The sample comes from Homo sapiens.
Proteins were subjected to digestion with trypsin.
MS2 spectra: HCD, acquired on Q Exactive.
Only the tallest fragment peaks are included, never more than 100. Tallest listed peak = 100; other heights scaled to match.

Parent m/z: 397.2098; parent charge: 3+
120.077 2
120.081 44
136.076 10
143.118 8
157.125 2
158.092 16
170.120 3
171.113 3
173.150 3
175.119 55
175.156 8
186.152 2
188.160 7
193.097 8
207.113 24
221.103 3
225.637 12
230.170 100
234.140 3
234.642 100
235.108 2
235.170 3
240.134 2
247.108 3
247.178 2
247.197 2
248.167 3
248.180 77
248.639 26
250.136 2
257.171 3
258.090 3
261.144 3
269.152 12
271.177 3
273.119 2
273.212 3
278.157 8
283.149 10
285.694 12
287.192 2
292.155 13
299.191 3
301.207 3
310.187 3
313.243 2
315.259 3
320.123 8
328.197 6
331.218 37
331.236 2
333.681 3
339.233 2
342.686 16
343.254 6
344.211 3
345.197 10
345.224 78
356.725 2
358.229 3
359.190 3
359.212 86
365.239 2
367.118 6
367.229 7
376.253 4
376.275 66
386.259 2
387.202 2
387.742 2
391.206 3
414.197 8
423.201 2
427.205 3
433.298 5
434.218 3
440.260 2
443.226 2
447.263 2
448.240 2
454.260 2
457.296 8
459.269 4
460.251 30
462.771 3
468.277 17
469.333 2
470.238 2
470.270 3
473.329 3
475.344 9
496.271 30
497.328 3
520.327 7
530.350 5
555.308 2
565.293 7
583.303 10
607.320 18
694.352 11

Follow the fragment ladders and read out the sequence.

The 3+ precursor ion, m/z 397.2098, has neutral mass 1188.608 Da.

From a start of water plus a proton (19.018), the y ions read from the C-terminal end:
y1 175.119: +156.101 = R
y3 345.224: +170.105 = a gap that could be A + V, or G + L/I
y4 460.251: +115.027 = D
y5 607.320: +147.069 = F
y6 694.352: +87.032 = S
Gap between the last y ion and the whole peptide (MH+): 495.26 = a gap that could be E + H, after taking off the terminal +229.16

The b ions, taken from the N-terminus, build up from a proton (1.007):
b1 359.212: +358.205 = E with the terminal +229.16
b2 496.271: +137.059 = H
b3 583.303: +87.032 = S

Combined: [+229.1629]-EHSFD(170.105 Da)R. These steps give only the mass of each gap.

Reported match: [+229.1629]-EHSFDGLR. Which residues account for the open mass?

GL weighs 170.106, for the gap of 170.105.
The whole peptide comes to 1188.609 Da, against 1188.608 measured.

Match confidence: 99%
Interpreted peaks:
y1	175.119
y3	345.224
y4	460.251
y5	607.320
y6	694.352
b1	359.212
b2	496.271
b2^2	248.639
b3	583.303
b3^2	292.155
b5^2	423.201
y1-17	158.092
y2-17	271.177
y3-17	328.197
y4-17	443.226
b3-18	565.293
b3-18^2	283.149
b5-18^2	414.197
a1	331.218
a2	468.277
a3	555.308
precursor-18^3	391.206
internal-GL-28	143.118
internal-GL	171.113
internal-SF-28	207.113
internal-SF	235.108
internal-FDG	320.123
imm(F)	120.081
whole tag	230.170